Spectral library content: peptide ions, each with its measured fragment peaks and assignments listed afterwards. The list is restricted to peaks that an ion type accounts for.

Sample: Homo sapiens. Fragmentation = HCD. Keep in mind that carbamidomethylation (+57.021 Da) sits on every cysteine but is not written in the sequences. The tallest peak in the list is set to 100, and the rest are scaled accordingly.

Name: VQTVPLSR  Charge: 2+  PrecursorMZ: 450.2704
(175.120, 7)[y1] (183.149, 3)[internal PL-CO] (200.140, 2)[a2] (202.119, 2)[internal QT-CO] (211.109, 16)[b2-NH3] (211.143, 3)[internal PL] (212.103, 2)[internal QT-H2O] (228.135, 25)[b2] (230.114, 2)[internal QT] (236.648, 12)[y4++]
(245.125, 2)[y2-NH3] (262.151, 3)[y2] (298.177, 2)[internal TVP] (311.172, 15)[b3-H2O] (329.183, 7)[b3] (375.235, 2)[y3] (391.731, 10)[y7-H2O++] (410.242, 2)[b4-H2O] (454.277, 1)[y4-H2O] (455.263, 13)[y4-NH3]
(472.289, 71)[y4] (571.359, 16)[y5] (654.397, 4)[y6-H2O] (672.406, 100)[y6] (782.458, 3)[y7-H2O] (783.438, 11)[y7-NH3] (800.462, 5)[y7]
Probability: 99%

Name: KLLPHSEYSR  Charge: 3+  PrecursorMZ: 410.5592
(110.071, 39)[imm. H] (175.119, 9)[y1] (207.124, 8)[internal PH-CO] (225.159, 7)[b2-NH3] (235.119, 33)[internal PH] (286.680, 10)[b5-NH3++] (295.193, 7)[b5++] (338.243, 6)[b3-NH3] (355.269, 6)[b3] (380.672, 21)[y6-H2O++]
(389.677, 54)[y6++] (404.883, 34)[parent-NH3+++] (425.213, 26)[y3] (429.197, 41)[y7-H2O++] (435.295, 8)[b4-NH3] (438.203, 89)[y7++] (452.322, 6)[b4] (485.737, 6)[y8-H2O++] (494.745, 17)[y8++] (551.287, 7)[y9++]
(554.256, 23)[y4] (623.277, 14)[y5-H2O] (641.288, 100)[y5] (778.345, 20)[y6] (875.399, 38)[y7]
Probability: 99%

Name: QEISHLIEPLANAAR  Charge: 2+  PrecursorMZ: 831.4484
(175.119, 48)[y1] (225.099, 15)[internal SH] (230.113, 15)[a2] (240.097, 24)[b2-H2O] (258.108, 33)[b2] (338.183, 21)[internal ISH] (577.273, 16)[b5-H2O] (578.258, 30)[b5-NH3] (595.279, 16)[b5] (602.839, 20)[y11++]
(690.355, 14)[b6-H2O] (691.342, 22)[b6-NH3] (712.409, 96)[y7] (841.451, 60)[y8] (954.535, 100)[y9] (1067.619, 69)[y10] (1204.676, 25)[y11] (1291.708, 29)[y12]
Probability: 99%

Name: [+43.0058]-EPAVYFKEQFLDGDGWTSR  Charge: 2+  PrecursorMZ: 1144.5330
(169.097, 44)[internal PA] (175.119, 14)[y1] (268.166, 66)[internal PAV] (270.108, 35)[b2] (276.170, 13)[internal FK] (341.145, 69)[b3] (431.228, 36)[internal PAVY] (440.213, 40)[b4] (578.297, 18)[internal PAVYF] (606.299, 92)[y5]
(769.865, 18)[y13++] (778.348, 94)[y7] (843.398, 14)[y14++] (893.374, 37)[y8] (924.931, 20)[y15++] (974.465, 13)[y16++] (1006.459, 40)[y9] (1058.510, 70)[y18++] (1136.018, 13)[parent-NH3++] (1153.526, 53)[y10]
(1264.563, 17)[y11-NH3] (1281.586, 56)[y11] (1392.618, 14)[y12-H2O] (1410.629, 100)[y12] (1538.723, 77)[y13] (1685.790, 85)[y14] (1848.854, 92)[y15] (1947.918, 18)[y16]
Probability: 99%

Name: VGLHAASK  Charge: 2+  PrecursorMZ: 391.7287
(110.071, 20)[imm. H] (129.102, 31)[a2] (130.086, 16)[y1-NH3] (147.112, 18)[y1] (157.097, 19)[b2] (209.103, 17)[internal HA] (216.134, 8)[y2-H2O] (234.144, 15)[y2] (251.149, 7)[internal LH] (257.142, 47)[y5++]
(280.140, 8)[internal HAA] (305.181, 17)[y3] (308.170, 16)[internal GLH] (313.684, 32)[y6++] (342.194, 86)[y7++] (376.218, 51)[y4] (382.723, 9)[parent-H2O++] (407.240, 11)[b4] (478.277, 12)[b5] (495.262, 8)[y5-H2O]
(513.277, 68)[y5] (549.314, 12)[b6] (618.333, 6)[b7-H2O] (626.360, 25)[y6] (636.345, 12)[b7] (665.368, 7)[y7-H2O] (683.382, 100)[y7]
Probability: 99%